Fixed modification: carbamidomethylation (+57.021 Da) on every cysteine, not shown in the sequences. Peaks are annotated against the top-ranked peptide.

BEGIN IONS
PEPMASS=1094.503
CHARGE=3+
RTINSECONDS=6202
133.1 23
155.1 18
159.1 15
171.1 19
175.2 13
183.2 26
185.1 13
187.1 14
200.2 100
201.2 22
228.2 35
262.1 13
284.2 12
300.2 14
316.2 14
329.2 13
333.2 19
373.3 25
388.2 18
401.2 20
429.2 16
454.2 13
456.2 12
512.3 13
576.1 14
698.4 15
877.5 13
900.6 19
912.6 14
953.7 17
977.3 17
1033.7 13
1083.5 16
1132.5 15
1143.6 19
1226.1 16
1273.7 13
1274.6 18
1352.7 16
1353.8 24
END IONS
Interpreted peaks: 200.2 is a2, 228.2 is b2, 316.2 is y3-NH3, 333.2 is y3, 388.2 is b3, 1132.5 is y21²⁺, 1273.7 is y12
Proposed peptide: NICTNDDGEVVLEAYTTLMGHEGDNSISVK
Certainty: uncertain, 60%
Lower-ranked matches: nothing close
Precursor neutral mass: 3280.487 Da

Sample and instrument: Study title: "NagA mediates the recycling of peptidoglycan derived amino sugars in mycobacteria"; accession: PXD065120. Biological source: Mycolicibacterium smegmatis. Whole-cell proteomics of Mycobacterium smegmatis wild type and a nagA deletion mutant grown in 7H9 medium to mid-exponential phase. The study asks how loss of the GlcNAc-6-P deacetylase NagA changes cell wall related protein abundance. Sample conditions: material: whole cells; medium: Middlebrook 7H9; time: mid-exponential phase (OD600 0.8); genotype: nagA deletion mutant. The digest was prepared with trypsin. Mass spectrometer used: Orbitrap Fusion. MS2 resolution: low (0.5 m/z tolerance).